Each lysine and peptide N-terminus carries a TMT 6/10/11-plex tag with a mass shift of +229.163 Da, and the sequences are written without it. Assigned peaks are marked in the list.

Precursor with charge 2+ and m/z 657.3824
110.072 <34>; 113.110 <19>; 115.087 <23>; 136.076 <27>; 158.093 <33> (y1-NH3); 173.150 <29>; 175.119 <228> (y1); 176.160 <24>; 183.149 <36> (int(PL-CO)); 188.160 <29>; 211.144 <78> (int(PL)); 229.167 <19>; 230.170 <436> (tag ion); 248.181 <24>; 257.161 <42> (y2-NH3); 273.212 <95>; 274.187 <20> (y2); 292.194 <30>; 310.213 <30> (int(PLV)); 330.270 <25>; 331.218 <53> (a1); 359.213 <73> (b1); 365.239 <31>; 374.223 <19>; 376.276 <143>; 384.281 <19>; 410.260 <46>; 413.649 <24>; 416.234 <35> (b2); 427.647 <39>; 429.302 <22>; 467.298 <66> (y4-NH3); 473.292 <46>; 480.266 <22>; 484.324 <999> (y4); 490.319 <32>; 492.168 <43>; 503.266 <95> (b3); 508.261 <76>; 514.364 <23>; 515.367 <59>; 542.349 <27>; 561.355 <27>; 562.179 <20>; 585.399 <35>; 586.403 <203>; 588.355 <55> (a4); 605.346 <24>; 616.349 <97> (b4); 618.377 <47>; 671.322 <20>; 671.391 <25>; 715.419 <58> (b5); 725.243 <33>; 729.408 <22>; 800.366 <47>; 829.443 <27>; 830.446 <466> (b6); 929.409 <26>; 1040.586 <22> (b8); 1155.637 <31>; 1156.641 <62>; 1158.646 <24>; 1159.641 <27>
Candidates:
  EGSIVDPLVR (secure, 99%)
Mods: only the fixed ones
Chemical formula: C55[13C]4H101N14[15N]O18
Calculated monoisotopic mass: 1312.7554 Da
Share of listed intensity explained: 63%
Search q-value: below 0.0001
Species: Equus caballus
Order taken from the database: P7-L8

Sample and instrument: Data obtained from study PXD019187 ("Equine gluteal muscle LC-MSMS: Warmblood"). Origin (species): Equus caballus. The study asks which molecular changes drive myofibrillar myopathy (MFM) in Warmblood horses. Gluteus medius biopsies from 5 MFM and 4 control Warmblood horses were profiled by TMT10 quantitative proteomics alongside a separate mRNA-seq dataset. Recorded for this sample: strain: Warmblood; material: gluteus medius muscle; mixed groups: myofibrillar myopathy and control horses in one TMT10 set; extract: RIPA buffer protein extract, tryptic peptides. The protease here was trypsin. Instrument used: Q Exactive HF.